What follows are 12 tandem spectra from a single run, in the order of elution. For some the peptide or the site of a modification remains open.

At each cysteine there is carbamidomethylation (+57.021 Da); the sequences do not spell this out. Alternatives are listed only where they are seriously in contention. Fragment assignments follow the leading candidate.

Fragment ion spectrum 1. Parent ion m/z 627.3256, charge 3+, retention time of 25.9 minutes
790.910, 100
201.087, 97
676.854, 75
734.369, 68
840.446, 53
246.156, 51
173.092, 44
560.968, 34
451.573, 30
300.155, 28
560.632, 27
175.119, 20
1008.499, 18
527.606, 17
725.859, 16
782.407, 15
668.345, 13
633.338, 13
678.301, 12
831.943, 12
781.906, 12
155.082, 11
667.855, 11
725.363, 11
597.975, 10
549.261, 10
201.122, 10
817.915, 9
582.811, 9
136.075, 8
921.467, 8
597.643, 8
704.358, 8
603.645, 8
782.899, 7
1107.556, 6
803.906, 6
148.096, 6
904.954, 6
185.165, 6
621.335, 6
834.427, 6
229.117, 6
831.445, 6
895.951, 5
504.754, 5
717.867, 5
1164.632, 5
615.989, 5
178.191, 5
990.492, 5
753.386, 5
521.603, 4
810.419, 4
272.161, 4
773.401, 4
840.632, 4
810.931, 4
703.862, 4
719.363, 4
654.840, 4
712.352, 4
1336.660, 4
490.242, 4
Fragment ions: 175.119 y(1), 246.156 y(2), 549.261 y(5), 678.301 y(6), 834.427 y(7), 921.467 y(8), 1008.499 y(9), 504.754 y(9)++, 1164.632 y(10), 582.811 y(10)++, 633.338 y(11)++, 676.854 y(12)++, 734.369 y(13)++, 790.910 y(14)++, 527.606 y(14)+++, 840.446 y(15)++, 560.632 y(15)+++, 904.954 y(16)++, 603.645 y(16)+++, 201.087 b(2), 300.155 b(3), 753.386 b(14)++, 817.915 b(15)++, 990.492 y(9)-H2O, 667.855 y(12)-H2O++, 668.345 y(12)-NH3++, 725.363 y(13)-H2O++, 725.859 y(13)-NH3++, 781.906 y(14)-H2O++, 782.407 y(14)-NH3++, 831.445 y(15)-H2O++, 831.943 y(15)-NH3++, 895.951 y(16)-H2O++, 173.092 a(2), 272.161 a(3), 201.122 internal EV-CO, 229.117 internal EV, 560.968 y(15)+++ isotope
Shortlist:
1. AEVLDSTK(me2)SSK(me2)ESSEAR | fairly high, 90%

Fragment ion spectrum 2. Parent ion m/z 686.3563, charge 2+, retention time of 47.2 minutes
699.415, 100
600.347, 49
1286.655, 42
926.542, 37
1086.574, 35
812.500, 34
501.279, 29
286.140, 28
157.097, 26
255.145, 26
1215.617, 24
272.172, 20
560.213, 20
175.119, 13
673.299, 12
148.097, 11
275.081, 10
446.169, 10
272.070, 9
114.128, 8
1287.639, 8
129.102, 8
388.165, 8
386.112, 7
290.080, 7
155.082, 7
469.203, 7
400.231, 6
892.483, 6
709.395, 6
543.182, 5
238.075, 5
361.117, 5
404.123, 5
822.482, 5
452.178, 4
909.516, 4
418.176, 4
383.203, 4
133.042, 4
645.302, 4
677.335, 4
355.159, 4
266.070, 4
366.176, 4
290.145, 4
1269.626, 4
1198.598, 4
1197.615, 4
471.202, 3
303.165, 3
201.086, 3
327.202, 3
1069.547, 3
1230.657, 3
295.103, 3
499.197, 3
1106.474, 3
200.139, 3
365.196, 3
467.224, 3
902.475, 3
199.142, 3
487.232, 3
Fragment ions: no assignments
Shortlist: unidentified

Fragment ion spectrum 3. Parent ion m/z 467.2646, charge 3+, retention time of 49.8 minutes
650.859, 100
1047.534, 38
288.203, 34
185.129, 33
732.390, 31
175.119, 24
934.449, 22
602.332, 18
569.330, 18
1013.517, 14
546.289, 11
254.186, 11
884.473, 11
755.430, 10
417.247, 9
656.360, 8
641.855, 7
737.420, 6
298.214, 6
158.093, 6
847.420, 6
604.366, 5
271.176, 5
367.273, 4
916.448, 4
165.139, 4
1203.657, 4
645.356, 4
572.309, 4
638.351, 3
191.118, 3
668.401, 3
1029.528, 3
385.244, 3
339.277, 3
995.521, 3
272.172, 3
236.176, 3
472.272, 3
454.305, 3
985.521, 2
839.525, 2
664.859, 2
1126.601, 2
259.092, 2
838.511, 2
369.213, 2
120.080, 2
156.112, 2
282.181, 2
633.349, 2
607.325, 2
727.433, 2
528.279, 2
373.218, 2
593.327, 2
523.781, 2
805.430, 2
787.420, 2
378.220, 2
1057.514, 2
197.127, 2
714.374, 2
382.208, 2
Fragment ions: 175.119 y(1), 288.203 y(2), 417.247 y(3), 546.289 y(4), 645.356 y(5), 732.390 y(6), 847.420 y(7), 934.449 y(8), 1047.534 y(9), 1203.657 y(10), 602.332 y(10)++, 650.859 y(11)++, 197.127 b(2), 668.401 b(6), 755.430 b(7), 378.220 b(7)++, 158.093 y(1)-NH3, 271.176 y(2)-NH3, 528.279 y(4)-H2O, 714.374 y(6)-H2O, 1029.528 y(9)-H2O, 593.327 y(10)-H2O++, 641.855 y(11)-H2O++, 737.420 b(7)-H2O, 369.213 b(7)-H2O++, 727.433 a(7), 254.186 internal PK(me2), 259.092 internal EE, 367.273 internal PK(me2)L, 454.305 internal PK(me2)LS, 569.330 internal PK(me2)LSD, 656.360 internal PK(me2)LSDS
Shortlist:
1. (me2)-APK(me2)LSDSVEELR | fairly high, 90%

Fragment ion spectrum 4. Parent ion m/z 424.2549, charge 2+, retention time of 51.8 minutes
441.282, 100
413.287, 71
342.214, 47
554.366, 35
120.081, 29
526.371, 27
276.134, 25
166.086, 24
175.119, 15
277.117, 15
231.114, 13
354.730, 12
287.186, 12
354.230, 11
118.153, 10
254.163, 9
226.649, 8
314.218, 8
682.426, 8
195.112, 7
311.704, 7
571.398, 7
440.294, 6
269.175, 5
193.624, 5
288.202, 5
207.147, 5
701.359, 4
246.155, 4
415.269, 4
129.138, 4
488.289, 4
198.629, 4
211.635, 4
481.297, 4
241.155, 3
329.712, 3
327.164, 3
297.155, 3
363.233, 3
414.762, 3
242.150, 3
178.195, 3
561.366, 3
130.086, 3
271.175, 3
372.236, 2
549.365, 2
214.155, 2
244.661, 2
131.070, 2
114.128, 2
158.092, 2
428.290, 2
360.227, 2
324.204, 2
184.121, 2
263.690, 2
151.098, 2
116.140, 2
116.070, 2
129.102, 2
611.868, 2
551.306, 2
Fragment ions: 166.086 y(1), 214.155 b(2), 342.214 b(3), 441.282 b(4), 554.366 b(5), 682.426 b(6), 276.134 y(2)-H2O, 277.117 y(2)-NH3, 488.289 y(4)-H2O, 324.204 b(3)-H2O, 269.175 b(5)-NH3++, 129.138 a(1), 314.218 a(3), 413.287 a(4), 526.371 a(5), 242.150 internal IQ, 120.081 imm. F
Shortlist:
1. K(me2)GQVIQF | medium, 75%
2. none of these | very low, 25%

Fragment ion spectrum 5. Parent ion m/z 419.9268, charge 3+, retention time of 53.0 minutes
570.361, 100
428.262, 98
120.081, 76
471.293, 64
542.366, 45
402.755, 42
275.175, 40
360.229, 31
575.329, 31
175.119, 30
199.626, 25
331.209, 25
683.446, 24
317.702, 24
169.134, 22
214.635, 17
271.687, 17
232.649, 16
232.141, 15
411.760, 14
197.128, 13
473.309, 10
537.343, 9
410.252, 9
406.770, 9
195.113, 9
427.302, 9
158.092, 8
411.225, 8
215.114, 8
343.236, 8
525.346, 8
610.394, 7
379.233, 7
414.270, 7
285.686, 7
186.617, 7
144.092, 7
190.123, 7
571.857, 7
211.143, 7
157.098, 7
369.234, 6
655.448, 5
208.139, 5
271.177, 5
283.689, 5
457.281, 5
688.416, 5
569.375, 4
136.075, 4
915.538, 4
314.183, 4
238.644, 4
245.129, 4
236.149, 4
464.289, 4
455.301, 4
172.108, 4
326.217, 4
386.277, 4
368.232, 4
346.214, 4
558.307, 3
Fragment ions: 175.119 y(1), 232.141 y(2), 331.209 y(3), 428.262 y(4), 214.635 y(4)++, 575.329 y(5), 688.416 y(6), 915.538 y(9), 571.857 y(11)++, 343.236 b(3), 414.270 b(4), 471.293 b(5), 236.149 b(5)++, 570.361 b(6), 285.686 b(6)++, 683.446 b(7), 464.289 b(9)++, 158.092 y(1)-NH3, 215.114 y(2)-NH3, 314.183 y(3)-NH3, 410.252 y(4)-H2O, 558.307 y(5)-NH3, 386.277 a(4), 542.366 a(6), 655.448 a(7), 157.098 internal GV, 169.134 internal PV-CO, 197.128 internal PV, 245.129 internal FP, 360.229 internal VIF, 457.281 internal VIFP, 120.081 imm. F
Shortlist:
1. (me2)-SAK(me2)AGVIFPVGR | fairly high, 90%

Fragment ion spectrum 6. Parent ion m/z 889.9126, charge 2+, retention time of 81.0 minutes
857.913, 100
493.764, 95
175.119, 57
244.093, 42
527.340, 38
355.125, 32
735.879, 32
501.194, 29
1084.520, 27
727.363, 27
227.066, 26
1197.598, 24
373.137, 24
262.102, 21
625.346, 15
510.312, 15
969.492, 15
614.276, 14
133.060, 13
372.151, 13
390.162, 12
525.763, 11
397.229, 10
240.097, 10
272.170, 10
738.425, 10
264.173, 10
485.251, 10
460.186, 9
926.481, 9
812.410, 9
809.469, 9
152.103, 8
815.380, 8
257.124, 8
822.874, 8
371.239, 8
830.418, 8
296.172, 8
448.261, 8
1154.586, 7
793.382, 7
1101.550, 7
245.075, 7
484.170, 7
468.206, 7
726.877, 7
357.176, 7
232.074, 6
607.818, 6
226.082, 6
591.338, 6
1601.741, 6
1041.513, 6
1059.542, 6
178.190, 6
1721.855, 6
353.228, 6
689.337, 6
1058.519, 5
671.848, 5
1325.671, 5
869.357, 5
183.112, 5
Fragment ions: 175.119 y(1), 591.338 y(4), 525.763 y(8)++, 245.075 b(2), 373.137 b(3), 501.194 b(4), 614.276 b(5), 527.340 y(4)-CH4SO, 689.337 y(5)-NH3, 493.764 y(8)-CH4SO++, 1101.550 y(9)-CH4SO, 227.066 b(2)-H2O, 355.125 b(3)-H2O, 484.170 b(4)-NH3, 857.913 p-CH4SO++, 357.176 internal QLD, 372.151 internal DQQ, 460.186 internal LDCA
Shortlist:
1. (ac)-SDQQLDCALDLM(ox)RR | fairly high, 90%

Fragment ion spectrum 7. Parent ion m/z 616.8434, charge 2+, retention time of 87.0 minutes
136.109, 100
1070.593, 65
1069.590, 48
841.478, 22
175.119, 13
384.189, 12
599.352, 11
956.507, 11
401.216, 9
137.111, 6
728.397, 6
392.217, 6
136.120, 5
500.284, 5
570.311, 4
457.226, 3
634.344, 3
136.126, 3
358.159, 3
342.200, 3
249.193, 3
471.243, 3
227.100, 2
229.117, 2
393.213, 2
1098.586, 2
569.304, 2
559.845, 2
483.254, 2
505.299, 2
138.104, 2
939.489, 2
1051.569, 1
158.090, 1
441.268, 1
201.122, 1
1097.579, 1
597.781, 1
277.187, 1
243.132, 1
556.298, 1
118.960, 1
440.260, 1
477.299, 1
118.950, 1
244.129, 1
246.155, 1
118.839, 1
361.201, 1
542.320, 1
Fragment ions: 175.119 y(1), 401.216 y(3), 500.284 y(4), 599.352 y(5), 728.397 y(6), 841.478 y(7), 956.507 y(8), 1069.590 y(9), 277.187 b(2), 392.217 b(3), 505.299 b(4), 634.344 b(5), 158.090 y(1)-NH3, 384.189 y(3)-NH3, 483.254 y(4)-NH3, 939.489 y(8)-NH3, 136.109 a(1), 249.193 a(2), 201.122 internal LD-CO, 229.117 internal LD, 243.132 internal LE, 358.159 internal DLE, 441.268 internal LEVV, 471.243 internal LDLE, 137.111 a(1) isotope
Shortlist:
1. (me2+4)-MLDLEVVPER | fairly high, 90%

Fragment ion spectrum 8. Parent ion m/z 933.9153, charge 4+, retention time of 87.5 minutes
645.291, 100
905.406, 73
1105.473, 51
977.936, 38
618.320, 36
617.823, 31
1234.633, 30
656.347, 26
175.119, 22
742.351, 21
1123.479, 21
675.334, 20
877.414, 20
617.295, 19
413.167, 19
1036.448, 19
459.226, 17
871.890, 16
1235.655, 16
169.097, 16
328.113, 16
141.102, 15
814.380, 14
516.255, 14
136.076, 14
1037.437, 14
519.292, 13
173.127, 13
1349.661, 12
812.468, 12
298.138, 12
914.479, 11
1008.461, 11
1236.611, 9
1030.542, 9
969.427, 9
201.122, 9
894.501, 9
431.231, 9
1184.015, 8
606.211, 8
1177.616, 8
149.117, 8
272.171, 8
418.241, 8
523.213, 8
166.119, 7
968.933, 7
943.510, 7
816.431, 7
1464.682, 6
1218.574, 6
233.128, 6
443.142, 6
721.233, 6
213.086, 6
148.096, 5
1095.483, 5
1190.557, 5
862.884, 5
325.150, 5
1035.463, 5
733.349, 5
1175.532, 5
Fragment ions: 175.119 y(1), 418.241 y(4), 519.292 y(5), 656.347 y(6), 812.468 y(7), 943.510 y(8), 1030.542 y(9), 1177.616 y(10), 1234.633 y(11), 617.823 y(11)++, 1349.661 y(12), 675.334 y(12)++, 1464.682 y(13), 814.380 y(14)++, 871.890 y(15)++, 977.936 y(17)++, 1035.463 y(18)++, 1184.015 y(21)++, 862.884 y(15)-H2O++, 968.933 y(17)-H2O++, 969.427 y(17)-NH3++, 298.138 internal PAE, 328.113 internal DPD, 413.167 internal PAED, 443.142 internal DPDD, 721.233 internal PDDYDD, 136.076 imm. Y, 618.320 y(11)++ isotope
Shortlist:
1. (me2)-M(ox)EK(me2)GEPYMSIQPAEDPDDYDDGFSMK(me2)HTATAR | medium, 65%
2. (me2)-MEK(me2)GEPYM(ox)SIQPAEDPDDYDDGFSMK(me2)HTATAR | very low, 25%
Positional isomers that this scan does not fully resolve.

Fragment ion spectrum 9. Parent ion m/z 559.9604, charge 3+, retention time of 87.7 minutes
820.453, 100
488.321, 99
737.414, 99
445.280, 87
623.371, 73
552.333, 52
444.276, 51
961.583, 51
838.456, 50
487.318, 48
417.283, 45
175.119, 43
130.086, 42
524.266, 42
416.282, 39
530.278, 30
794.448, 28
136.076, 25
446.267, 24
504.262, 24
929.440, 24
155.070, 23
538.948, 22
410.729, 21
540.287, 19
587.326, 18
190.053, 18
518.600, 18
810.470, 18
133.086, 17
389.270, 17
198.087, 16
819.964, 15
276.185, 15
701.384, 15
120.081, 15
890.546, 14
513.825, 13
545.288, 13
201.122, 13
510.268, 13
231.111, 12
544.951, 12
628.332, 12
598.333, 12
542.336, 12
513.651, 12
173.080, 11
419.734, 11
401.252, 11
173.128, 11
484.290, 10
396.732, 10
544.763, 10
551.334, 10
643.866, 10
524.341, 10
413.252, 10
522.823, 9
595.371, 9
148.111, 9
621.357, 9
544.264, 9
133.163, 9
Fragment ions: 175.119 y(1), 587.326 y(10)++, 643.866 y(11)++, 701.384 y(12)++, 413.252 y(4)-NH3, 120.081 imm. F
Shortlist:
1. EFDLTK(me2)EEDLAALR | very low, 35%
2. none of these | medium, 65%

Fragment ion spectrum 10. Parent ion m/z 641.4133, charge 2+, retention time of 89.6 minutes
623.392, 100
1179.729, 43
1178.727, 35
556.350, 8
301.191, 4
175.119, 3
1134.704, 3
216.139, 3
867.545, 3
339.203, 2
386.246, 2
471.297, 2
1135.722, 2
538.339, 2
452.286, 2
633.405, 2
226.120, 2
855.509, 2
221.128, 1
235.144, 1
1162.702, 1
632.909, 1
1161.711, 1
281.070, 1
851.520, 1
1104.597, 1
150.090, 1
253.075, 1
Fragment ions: 175.119 y(1), 867.545 y(7), 1178.727 y(10), 1161.711 y(10)-NH3, 632.909 p-NH3++, 633.405 p-NH3++ isotope, 1179.729 y(10) isotope
Shortlist:
1. (me2+4)-APLTPQLLLQR | very low, 35%
2. none of these | medium, 65%

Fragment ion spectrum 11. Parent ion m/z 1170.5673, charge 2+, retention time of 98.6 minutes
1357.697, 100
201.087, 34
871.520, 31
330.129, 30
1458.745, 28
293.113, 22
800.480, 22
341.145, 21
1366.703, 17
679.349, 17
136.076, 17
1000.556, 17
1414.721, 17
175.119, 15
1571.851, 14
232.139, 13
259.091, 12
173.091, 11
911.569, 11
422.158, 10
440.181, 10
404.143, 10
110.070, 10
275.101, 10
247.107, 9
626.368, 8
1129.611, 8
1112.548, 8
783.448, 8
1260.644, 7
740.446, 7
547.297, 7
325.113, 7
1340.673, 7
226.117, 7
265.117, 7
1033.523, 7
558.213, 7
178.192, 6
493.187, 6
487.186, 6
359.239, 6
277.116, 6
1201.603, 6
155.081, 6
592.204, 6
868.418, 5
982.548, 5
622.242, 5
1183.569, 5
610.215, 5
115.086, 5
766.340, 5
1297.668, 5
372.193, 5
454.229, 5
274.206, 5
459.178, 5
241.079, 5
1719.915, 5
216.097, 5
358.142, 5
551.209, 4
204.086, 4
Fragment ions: 175.119 y(1), 359.239 y(3), 547.297 y(5), 800.480 y(7), 871.520 y(8), 1000.556 y(9), 1129.611 y(10), 1260.644 y(11), 1357.697 y(12), 679.349 y(12)++, 1458.745 y(13), 1571.851 y(14), 201.087 b(2), 330.129 b(3), 493.187 b(4), 622.242 b(5), 783.448 y(7)-NH3, 982.548 y(9)-H2O, 1340.673 y(12)-NH3, 173.091 a(2), 259.091 internal EE, 265.117 internal EY-CO, 275.101 internal EY-H2O, 277.116 internal EF, 293.113 internal EY, 358.142 internal PME, 404.143 internal EEY-H2O, 422.158 internal EEY, 440.181 internal YEF, 487.186 internal PMEE, 626.368 internal PK(me2)GMLA, 136.076 imm. Y
Shortlist:
1. AEEYEFLTPMEEAPK(me2)GMLAR | fairly high, 85%
2. none of these | very low, 15%

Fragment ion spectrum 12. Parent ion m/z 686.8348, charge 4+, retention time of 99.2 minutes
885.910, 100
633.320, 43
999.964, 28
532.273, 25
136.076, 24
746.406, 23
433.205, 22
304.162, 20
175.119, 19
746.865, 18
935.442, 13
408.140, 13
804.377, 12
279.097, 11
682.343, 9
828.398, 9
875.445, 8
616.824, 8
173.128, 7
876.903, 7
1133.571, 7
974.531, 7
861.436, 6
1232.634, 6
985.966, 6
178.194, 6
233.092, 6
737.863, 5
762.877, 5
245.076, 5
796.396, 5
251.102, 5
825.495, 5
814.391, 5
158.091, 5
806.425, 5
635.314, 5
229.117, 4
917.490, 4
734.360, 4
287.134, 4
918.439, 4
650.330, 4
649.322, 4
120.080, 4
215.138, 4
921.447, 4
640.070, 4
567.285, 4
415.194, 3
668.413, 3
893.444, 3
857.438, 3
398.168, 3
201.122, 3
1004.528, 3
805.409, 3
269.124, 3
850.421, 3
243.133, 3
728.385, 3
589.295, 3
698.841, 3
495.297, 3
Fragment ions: 175.119 y(1), 304.162 y(2), 433.205 y(3), 532.273 y(4), 633.320 y(5), 746.406 y(6), 875.445 y(7), 279.097 b(2), 408.140 b(3), 698.841 b(11)++, 734.360 b(12)++, 762.877 b(13)++, 828.398 b(14)++, 885.910 b(15)++, 935.442 b(16)++, 999.964 b(17)++, 814.391 b(21)+++, 158.091 y(1)-NH3, 287.134 y(2)-NH3, 415.194 y(3)-H2O, 728.385 y(6)-H2O, 857.438 y(7)-H2O, 876.903 b(15)-H2O++, 251.102 a(2), 173.128 internal TV-CO, 201.122 internal TV, 215.138 internal LT, 229.117 internal VE, 243.133 internal EL, 245.076 internal DE, 136.076 imm. Y
Shortlist:
1. YDEMVESMK(me2)K(me2)VAGMDVELTVEER | medium, 80%
2. none of these | very low, 20%

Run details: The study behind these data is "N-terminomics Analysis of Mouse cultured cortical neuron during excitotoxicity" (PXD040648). The sample material stems from Mus musculus. Recorded for this sample: strain: C57BL/6; material: primary cortical neurons (embryonic, 7 days in vitro); medium: neurobasal medium with B27; extract: N-terminal peptide enrichment (TAILS); fraction: fraction 1. The digestion used trypsin. Instrument used: LTQ Orbitrap. Fragmentation used: HCD.